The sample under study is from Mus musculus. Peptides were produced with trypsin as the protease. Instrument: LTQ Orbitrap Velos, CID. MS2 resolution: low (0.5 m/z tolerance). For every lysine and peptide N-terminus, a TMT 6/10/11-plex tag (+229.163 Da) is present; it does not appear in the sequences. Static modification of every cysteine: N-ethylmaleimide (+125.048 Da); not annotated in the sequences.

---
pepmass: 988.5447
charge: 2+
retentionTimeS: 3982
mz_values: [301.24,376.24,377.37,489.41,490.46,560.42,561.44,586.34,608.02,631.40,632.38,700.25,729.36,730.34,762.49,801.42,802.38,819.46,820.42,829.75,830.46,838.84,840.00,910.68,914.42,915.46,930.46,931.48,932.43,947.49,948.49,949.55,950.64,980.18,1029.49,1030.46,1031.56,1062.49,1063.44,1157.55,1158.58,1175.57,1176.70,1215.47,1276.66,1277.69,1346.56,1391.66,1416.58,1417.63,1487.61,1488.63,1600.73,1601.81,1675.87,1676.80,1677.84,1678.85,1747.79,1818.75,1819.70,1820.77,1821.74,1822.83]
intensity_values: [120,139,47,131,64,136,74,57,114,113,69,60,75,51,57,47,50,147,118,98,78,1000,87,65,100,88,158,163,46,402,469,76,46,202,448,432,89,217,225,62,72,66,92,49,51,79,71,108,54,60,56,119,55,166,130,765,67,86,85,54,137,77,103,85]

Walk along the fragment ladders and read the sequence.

The precursor ion at m/z 988.5447 carries charge 2+, so its neutral mass is 1975.075 Da.

The y ladder begins at 19.018 (water plus a proton) and is read from the C-terminus:
y1 376.24: +357.22 = K(+229.16)
y2 489.41: +113.17 = L/I
y3 560.42: +71.01 = A
y4 631.40: +70.98 = A
y5 762.49: +131.09 = M
y6 819.46: +56.97 = G
y7 947.49: +128.03 = Q
y8 1062.49: +115.00 = D
y9 1175.57: +113.08 = L/I
y10 1276.66: +101.09 = T
y? 1675.87: +399.21 = an unresolved gap
The gap from the last y ion to the whole peptide (MH+) is 300.21, which corresponds to A with the terminal +229.16

b series (read from the N-terminus; start 1.007, a proton):
b1 301.24: +300.23 = A with the terminal +229.16
b? 586.34: +285.10 = a gap that may be C(+125.05) + G, or E + R, or V + W (this step gives no order)
b? 700.25: +113.91 = N
b? 914.42: +214.17 = a gap that may be D + V, or L/I + T (this step gives no order)
b? 1029.49: +115.07 = D
b? 1157.55: +128.06 = Q
b? 1416.58: +259.03 = a gap that may be M + Q (this step gives no order)
b? 1487.61: +71.03 = A
b? 1600.73: +113.12 = L/I
Taking water and the last b ion from MH+ leaves 357.34 = K(+229.16)

These steps get as far as A{285.10}NTLDQGMAALK, leaving the gaps open. L stands for leucine or isoleucine, which have the same mass.

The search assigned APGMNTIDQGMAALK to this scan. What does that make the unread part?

285.10 Da is PGM, whose residues add up to 285.115.
The peptide's calculated mass is 1975.064 Da.

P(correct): 99%
Fragment ions: 838.84: y14^2+, 1029.49: b8, 947.49: y7, 1062.49: y8, 930.46: y7-17, 819.46: y6, 376.24: y1, 560.42: y3, 489.41: y2, 1675.87: y14, 301.24: b1, 631.40: y4, 914.42: b7, 1158.58: y9-17, 1175.57: y9, 1157.55: b9, 700.25: b5, 586.34: b4, 762.49: y5, 1487.61: b13, 1600.73: b14, 1416.58: b12, 1276.66: y10, 802.38: y6-17, 377.37: y1 iso1